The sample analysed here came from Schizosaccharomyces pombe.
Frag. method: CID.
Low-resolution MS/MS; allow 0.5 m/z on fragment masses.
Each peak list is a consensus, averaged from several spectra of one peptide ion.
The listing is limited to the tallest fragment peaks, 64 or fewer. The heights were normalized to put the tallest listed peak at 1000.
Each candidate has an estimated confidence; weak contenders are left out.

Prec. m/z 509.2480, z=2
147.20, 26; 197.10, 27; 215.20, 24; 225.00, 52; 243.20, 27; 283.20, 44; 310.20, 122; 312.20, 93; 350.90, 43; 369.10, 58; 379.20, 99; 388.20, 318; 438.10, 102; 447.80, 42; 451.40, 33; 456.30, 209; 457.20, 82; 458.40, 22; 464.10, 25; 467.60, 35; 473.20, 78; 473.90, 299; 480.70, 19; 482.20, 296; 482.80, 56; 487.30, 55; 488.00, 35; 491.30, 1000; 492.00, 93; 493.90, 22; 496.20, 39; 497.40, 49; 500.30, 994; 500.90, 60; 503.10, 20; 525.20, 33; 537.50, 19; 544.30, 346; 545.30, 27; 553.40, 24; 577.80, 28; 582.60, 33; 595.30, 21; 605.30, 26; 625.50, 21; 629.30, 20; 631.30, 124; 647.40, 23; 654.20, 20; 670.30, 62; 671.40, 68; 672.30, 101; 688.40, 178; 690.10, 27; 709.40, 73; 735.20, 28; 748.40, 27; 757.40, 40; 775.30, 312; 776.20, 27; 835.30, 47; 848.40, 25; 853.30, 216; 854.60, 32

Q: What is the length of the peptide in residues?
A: Residue count: 9.

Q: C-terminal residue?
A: K = lysine.

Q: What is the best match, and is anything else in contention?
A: ELSGSSFYK
Confidence in the match: very high, 99%

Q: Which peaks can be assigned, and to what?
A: 147.20 -> y(1); 310.20 -> y(2); 457.20 -> y(3); 544.30 -> y(4); 631.30 -> y(5); 688.40 -> y(6); 775.30 -> y(7); 388.20 -> y(7)++; 243.20 -> b(2); 670.30 -> y(6)-H2O; 757.40 -> y(7)-H2O; 379.20 -> y(7)-H2O++; 312.20 -> b(3)-H2O; 369.10 -> b(4)-H2O; 456.30 -> b(5)-H2O; 853.30 -> b(8)-H2O; 215.20 -> a(2); 500.30 -> precursor-H2O++; 458.40 -> y(3) iso1; 545.30 -> y(4) iso1; 776.20 -> y(7) iso1